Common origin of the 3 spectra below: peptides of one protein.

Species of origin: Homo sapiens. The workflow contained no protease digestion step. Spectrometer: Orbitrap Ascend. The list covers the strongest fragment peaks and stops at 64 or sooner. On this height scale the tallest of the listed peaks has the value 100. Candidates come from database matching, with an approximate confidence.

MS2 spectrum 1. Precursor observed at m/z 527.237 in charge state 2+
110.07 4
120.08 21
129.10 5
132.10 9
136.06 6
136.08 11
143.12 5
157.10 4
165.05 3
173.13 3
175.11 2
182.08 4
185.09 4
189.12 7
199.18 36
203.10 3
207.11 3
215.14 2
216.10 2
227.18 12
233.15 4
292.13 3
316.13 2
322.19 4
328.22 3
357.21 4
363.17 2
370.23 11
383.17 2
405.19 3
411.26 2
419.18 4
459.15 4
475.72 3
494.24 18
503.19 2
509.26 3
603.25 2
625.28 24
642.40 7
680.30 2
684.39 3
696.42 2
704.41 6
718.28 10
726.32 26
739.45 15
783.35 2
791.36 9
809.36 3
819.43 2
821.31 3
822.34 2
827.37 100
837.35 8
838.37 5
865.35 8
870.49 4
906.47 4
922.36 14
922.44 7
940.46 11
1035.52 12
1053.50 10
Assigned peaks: 132.10 y1+ | 189.12 y2+ | 838.37 y7+ | 216.10 b2+ | 603.25 b5+ | 718.28 b6+ | 865.35 b7+ | 922.36 b8+ | 837.35 a7+ | 110.07 immonium H | 120.08 immonium F | 136.08 immonium Y
Peptide candidates:
1) SQSHYDFGL - near certain
Likely also present: LLTTMGDRF/2 at m/z 527.27, with 227.18 b2+ | 322.19 y2+ | 328.22 b3+ | 494.24 y4+ | 625.28 y5+ | 726.32 y6+ | 827.37 y7+ | 940.46 y8+

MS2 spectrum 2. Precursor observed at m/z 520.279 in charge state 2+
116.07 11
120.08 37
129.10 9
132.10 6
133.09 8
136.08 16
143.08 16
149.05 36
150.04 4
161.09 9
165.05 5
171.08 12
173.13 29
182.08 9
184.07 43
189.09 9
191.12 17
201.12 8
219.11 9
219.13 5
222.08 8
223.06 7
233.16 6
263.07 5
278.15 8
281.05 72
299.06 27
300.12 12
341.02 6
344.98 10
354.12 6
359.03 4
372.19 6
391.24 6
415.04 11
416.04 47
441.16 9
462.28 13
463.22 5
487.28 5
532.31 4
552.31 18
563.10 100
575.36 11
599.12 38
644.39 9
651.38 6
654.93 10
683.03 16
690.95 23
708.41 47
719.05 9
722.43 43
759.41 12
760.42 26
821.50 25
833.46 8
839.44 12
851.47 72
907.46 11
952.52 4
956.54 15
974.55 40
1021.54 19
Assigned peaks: 278.15 y2+ | 391.24 y3+ | 462.28 y4+ | 575.36 y5+ | 722.43 y6+ | 851.47 y7+ | 952.52 y8+ | 189.09 b2+ | 129.10 y1-H2O+ | 833.46 y7-H2O+ | 171.08 b2-H2O+ | 300.12 b3-H2O+ | 161.09 a2+ | 120.08 immonium F
Peptide candidates:
1) STEFLALMK - near certain

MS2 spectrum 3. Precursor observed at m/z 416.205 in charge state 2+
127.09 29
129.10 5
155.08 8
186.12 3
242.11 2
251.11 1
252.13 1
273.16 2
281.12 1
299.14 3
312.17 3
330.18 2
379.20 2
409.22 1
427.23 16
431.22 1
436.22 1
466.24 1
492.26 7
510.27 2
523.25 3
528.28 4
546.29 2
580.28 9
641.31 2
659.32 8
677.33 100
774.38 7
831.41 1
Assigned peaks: 251.11 y2+ | 379.20 y3+ | 436.22 y4+ | 523.25 y5+ | 580.28 y6+ | 677.33 y7+ | 774.38 y8+ | 155.08 b2+ | 252.13 b3+ | 659.32 y7-H2O+ | 127.09 a2+ | 831.41 prec+ | 186.12 internal GK | 242.11 internal PGS | 273.16 internal SGK | 299.14 internal PGSG | 330.18 internal GSGK | 427.23 internal PGSGK | 528.28 internal PGSGKT
Peptide candidates:
1) GPPGSGKTM - near certain

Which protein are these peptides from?
Cytoplasmic dynein 1 heavy chain 1 (DYNC1H1, Q14204).